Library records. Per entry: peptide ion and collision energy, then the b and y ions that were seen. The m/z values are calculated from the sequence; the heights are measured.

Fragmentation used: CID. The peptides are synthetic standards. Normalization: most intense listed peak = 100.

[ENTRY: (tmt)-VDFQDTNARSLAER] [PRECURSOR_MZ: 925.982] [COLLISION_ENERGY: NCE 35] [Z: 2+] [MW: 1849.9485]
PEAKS
#1 Masse 329.239 Int. 3.0 "b(1)"
#2 Masse 375.199 Int. 1.0 "y(3)"
#3 Masse 444.266 Int. 29.0 "b(2)"
#4 Masse 488.283 Int. 2.0 "y(4)"
#5 Masse 509.275 Int. 6.0 "y(9)++"
#6 Masse 575.315 Int. 8.0 "y(5)"
#7 Masse 591.334 Int. 3.0 "b(3)"
#8 Masse 630.818 Int. 2.0 "y(11)++"
#9 Masse 638.828 Int. 1.0 "b(9)++"
#10 Masse 682.344 Int. 3.0 "b(10)++"
#11 Masse 704.352 Int. 100.0 "y(12)++"
#12 Masse 719.393 Int. 6.0 "b(4)"
#13 Masse 731.416 Int. 1.0 "y(6)"
#14 Masse 738.886 Int. 2.0 "b(11)++"
#15 Masse 761.866 Int. 5.0 "y(13)++"
#16 Masse 774.404 Int. 5.0 "b(12)++"
#17 Masse 802.453 Int. 3.0 "y(7)"
#18 Masse 834.419 Int. 69.0 "b(5)"
#19 Masse 838.926 Int. 40.0 "b(13)++"
#20 Masse 1017.544 Int. 41.0 "y(9)"
#21 Masse 1049.510 Int. 3.0 "b(7)"
#22 Masse 1120.547 Int. 2.0 "b(8)"
#23 Masse 1132.571 Int. 2.0 "y(10)"
#24 Masse 1260.629 Int. 1.0 "y(11)"
#25 Masse 1276.648 Int. 3.0 "b(9)"
#26 Masse 1407.698 Int. 7.0 "y(12)"
#27 Masse 1522.724 Int. 1.0 "y(13)"
#28 Masse 1676.844 Int. 12.0 "b(13)"
END

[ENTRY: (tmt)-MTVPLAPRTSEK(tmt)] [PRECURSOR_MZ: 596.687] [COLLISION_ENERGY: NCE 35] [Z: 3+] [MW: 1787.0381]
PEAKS
#1 Masse 188.642 Int. 2.1 "y(1)++"
#2 Masse 361.211 Int. 22.9 "b(1)"
#3 Masse 376.276 Int. 33.3 "y(1)"
#4 Masse 425.253 Int. 2.1 "y(5)++"
#5 Masse 462.258 Int. 25.0 "b(2)"
#6 Masse 473.780 Int. 27.1 "y(6)++"
#7 Masse 505.318 Int. 10.4 "y(2)"
#8 Masse 509.298 Int. 6.2 "y(7)++"
#9 Masse 548.331 Int. 35.4 "b(8)++"
#10 Masse 561.327 Int. 72.9 "b(3)"
#11 Masse 565.840 Int. 4.2 "y(8)++"
#12 Masse 592.350 Int. 10.4 "y(3)"
#13 Masse 614.367 Int. 93.8 "y(9)++"
#14 Masse 642.371 Int. 2.1 "b(10)++"
#15 Masse 658.380 Int. 2.1 "b(4)"
#16 Masse 663.901 Int. 31.2 "y(10)++"
#17 Masse 693.398 Int. 41.7 "y(4)"
#18 Masse 706.892 Int. 22.9 "b(11)++"
#19 Masse 714.425 Int. 100.0 "y(11)++"
#20 Masse 771.464 Int. 31.2 "b(5)"
#21 Masse 842.501 Int. 43.8 "b(6)"
#22 Masse 946.552 Int. 4.2 "y(6)"
#23 Masse 1227.726 Int. 8.3 "y(9)"
END

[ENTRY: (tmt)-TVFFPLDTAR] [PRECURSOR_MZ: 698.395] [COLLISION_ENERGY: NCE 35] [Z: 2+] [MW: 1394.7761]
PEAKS
#1 Masse 246.156 Int. 1.0 "y(2)"
#2 Masse 331.218 Int. 18.0 "b(1)"
#3 Masse 347.204 Int. 61.0 "y(3)"
#4 Masse 430.286 Int. 23.0 "b(2)"
#5 Masse 462.231 Int. 3.0 "y(4)"
#6 Masse 533.290 Int. 1.0 "y(9)++"
#7 Masse 575.315 Int. 4.0 "y(5)"
#8 Masse 577.355 Int. 40.0 "b(3)"
#9 Masse 672.367 Int. 29.0 "y(6)"
#10 Masse 724.423 Int. 65.0 "b(4)"
#11 Masse 819.436 Int. 26.0 "y(7)"
#12 Masse 821.476 Int. 2.0 "b(5)"
#13 Masse 934.560 Int. 13.0 "b(6)"
#14 Masse 966.504 Int. 47.0 "y(8)"
#15 Masse 1049.587 Int. 100.0 "b(7)"
#16 Masse 1065.573 Int. 35.0 "y(9)"
#17 Masse 1150.635 Int. 6.0 "b(8)"
#18 Masse 1221.672 Int. 10.0 "b(9)"
END

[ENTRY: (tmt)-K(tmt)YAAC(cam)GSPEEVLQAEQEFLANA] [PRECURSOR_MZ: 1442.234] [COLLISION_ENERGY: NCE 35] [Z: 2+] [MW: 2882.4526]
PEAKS
#1 Masse 587.428 Int. 13.0 "b(1)"
#2 Masse 750.491 Int. 12.0 "b(2)"
#3 Masse 792.389 Int. 2.0 "y(7)"
#4 Masse 821.529 Int. 17.0 "b(3)"
#5 Masse 825.932 Int. 30.0 "b(11)++"
#6 Masse 882.474 Int. 17.0 "b(12)++"
#7 Masse 892.566 Int. 20.0 "b(4)"
#8 Masse 946.503 Int. 36.0 "b(13)++"
#9 Masse 982.022 Int. 38.0 "b(14)++"
#10 Masse 1046.543 Int. 29.0 "b(15)++"
#11 Masse 1052.596 Int. 12.0 "b(5)"
#12 Masse 1109.618 Int. 14.0 "b(6)"
#13 Masse 1110.572 Int. 34.0 "b(16)++"
#14 Masse 1120.527 Int. 3.0 "y(10)"
#15 Masse 1175.094 Int. 82.0 "b(17)++"
#16 Masse 1196.650 Int. 66.0 "b(7)"
#17 Masse 1233.611 Int. 2.0 "y(11)"
#18 Masse 1248.628 Int. 87.0 "b(18)++"
#19 Masse 1293.703 Int. 2.0 "b(8)"
#20 Masse 1305.170 Int. 60.0 "b(19)++"
#21 Masse 1332.679 Int. 4.0 "y(12)"
#22 Masse 1340.688 Int. 100.0 "b(20)++"
#23 Masse 1397.710 Int. 70.0 "b(21)++"
#24 Masse 1422.745 Int. 9.0 "b(9)"
#25 Masse 1551.788 Int. 33.0 "b(10)"
#26 Masse 1650.856 Int. 51.0 "b(11)"
#27 Masse 1687.817 Int. 5.0 "y(15)"
#28 Masse 1763.940 Int. 49.0 "b(12)"
#29 Masse 1891.999 Int. 38.0 "b(13)"
#30 Masse 1963.036 Int. 22.0 "b(14)"
END

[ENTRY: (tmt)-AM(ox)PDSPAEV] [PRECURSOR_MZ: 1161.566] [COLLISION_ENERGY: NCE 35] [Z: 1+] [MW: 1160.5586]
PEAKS
#1 Masse 415.219 Int. 3.8 "y(4)"
#2 Masse 448.243 Int. 23.8 "b(2)"
#3 Masse 502.251 Int. 2.5 "y(5)"
#4 Masse 660.322 Int. 100.0 "b(4)"
#5 Masse 714.330 Int. 20.0 "y(7)"
#6 Masse 747.354 Int. 40.0 "b(5)"
#7 Masse 844.407 Int. 2.5 "b(6)"
#8 Masse 861.366 Int. 13.7 "y(8)"
#9 Masse 915.444 Int. 16.2 "b(7)"
#10 Masse 1044.487 Int. 76.3 "b(8)"
END

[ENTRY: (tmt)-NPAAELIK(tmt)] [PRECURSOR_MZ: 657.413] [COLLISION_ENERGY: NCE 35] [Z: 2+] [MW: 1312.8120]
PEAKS
#1 Masse 344.213 Int. 42.0 "b(1)"
#2 Masse 376.276 Int. 27.0 "y(1)"
#3 Masse 441.266 Int. 3.0 "b(2)"
#4 Masse 485.810 Int. 2.0 "y(7)++"
#5 Masse 489.360 Int. 18.0 "y(2)"
#6 Masse 512.303 Int. 11.0 "b(3)"
#7 Masse 583.340 Int. 12.0 "b(4)"
#8 Masse 602.444 Int. 24.0 "y(3)"
#9 Masse 712.383 Int. 25.0 "b(5)"
#10 Masse 731.486 Int. 15.0 "y(4)"
#11 Masse 802.524 Int. 18.0 "y(5)"
#12 Masse 825.467 Int. 24.0 "b(6)"
#13 Masse 873.561 Int. 6.0 "y(6)"
#14 Masse 938.551 Int. 19.0 "b(7)"
#15 Masse 970.613 Int. 100.0 "y(7)"
END

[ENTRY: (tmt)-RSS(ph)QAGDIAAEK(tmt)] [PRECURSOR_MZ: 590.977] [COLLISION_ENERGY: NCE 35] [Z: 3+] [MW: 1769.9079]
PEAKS
#1 Masse 193.639 Int. 1.0 "b(1)++"
#2 Masse 237.155 Int. 1.0 "b(2)++"
#3 Masse 288.681 Int. 1.0 "y(3)++"
#4 Masse 320.654 Int. 1.0 "b(3)++"
#5 Masse 324.200 Int. 1.0 "y(4)++"
#6 Masse 376.276 Int. 29.0 "y(1)"
#7 Masse 380.742 Int. 3.0 "y(5)++"
#8 Masse 384.684 Int. 4.0 "b(4)++"
#9 Masse 386.271 Int. 5.0 "b(1)"
#10 Masse 420.202 Int. 14.0 "b(5)++"
#11 Masse 438.255 Int. 2.0 "y(6)++"
#12 Masse 448.713 Int. 11.0 "b(6)++"
#13 Masse 466.766 Int. 4.0 "y(7)++"
#14 Masse 473.303 Int. 7.0 "b(2)"
#15 Masse 502.285 Int. 4.0 "y(8)++"
#16 Masse 505.318 Int. 45.0 "y(2)"
#17 Masse 506.227 Int. 100.0 "b(7)++"
#18 Masse 562.769 Int. 98.0 "b(8)++"
#19 Masse 566.314 Int. 13.0 "y(9)++"
#20 Masse 576.355 Int. 74.0 "y(3)"
#21 Masse 598.287 Int. 20.0 "b(9)++"
#22 Masse 633.806 Int. 37.0 "b(10)++"
#23 Masse 640.302 Int. 4.0 "b(3)"
#24 Masse 647.393 Int. 53.0 "y(4)"
#25 Masse 649.813 Int. 11.0 "y(10)++"
#26 Masse 693.329 Int. 2.0 "y(11)++"
#27 Masse 698.327 Int. 21.0 "b(11)++"
#28 Masse 760.477 Int. 50.0 "y(5)"
#29 Masse 768.360 Int. 4.0 "b(4)"
#30 Masse 839.397 Int. 1.0 "b(5)"
#31 Masse 875.504 Int. 5.0 "y(6)"
#32 Masse 896.419 Int. 1.0 "b(6)"
#33 Masse 932.525 Int. 10.0 "y(7)"
#34 Masse 1003.562 Int. 4.0 "y(8)"
#35 Masse 1011.446 Int. 1.0 "b(7)"
#36 Masse 1124.530 Int. 1.0 "b(8)"
END

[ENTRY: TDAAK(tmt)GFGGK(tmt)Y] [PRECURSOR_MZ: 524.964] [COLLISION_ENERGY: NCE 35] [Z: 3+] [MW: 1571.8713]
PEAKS
#1 Masse 182.081 Int. 2.0 "y(1)"
#2 Masse 217.082 Int. 7.0 "b(2)"
#3 Masse 270.173 Int. 1.0 "y(2)++"
#4 Masse 288.119 Int. 9.0 "b(3)"
#5 Masse 327.195 Int. 1.0 "y(4)++"
#6 Masse 359.156 Int. 23.0 "b(4)"
#7 Masse 387.221 Int. 9.0 "b(6)++"
#8 Masse 400.729 Int. 10.0 "y(5)++"
#9 Masse 429.240 Int. 24.0 "y(6)++"
#10 Masse 460.756 Int. 74.0 "b(7)++"
#11 Masse 489.266 Int. 16.0 "b(8)++"
#12 Masse 517.777 Int. 5.0 "b(9)++"
#13 Masse 539.339 Int. 6.0 "y(2)"
#14 Masse 596.361 Int. 20.0 "y(3)"
#15 Masse 607.869 Int. 37.0 "y(7)++"
#16 Masse 643.387 Int. 19.0 "y(8)++"
#17 Masse 653.382 Int. 100.0 "y(4)"
#18 Masse 678.906 Int. 7.0 "y(9)++"
#19 Masse 696.406 Int. 4.0 "b(10)++"
#20 Masse 716.414 Int. 6.0 "b(5)"
#21 Masse 773.435 Int. 5.0 "b(6)"
#22 Masse 800.450 Int. 10.0 "y(5)"
#23 Masse 857.472 Int. 20.0 "y(6)"
END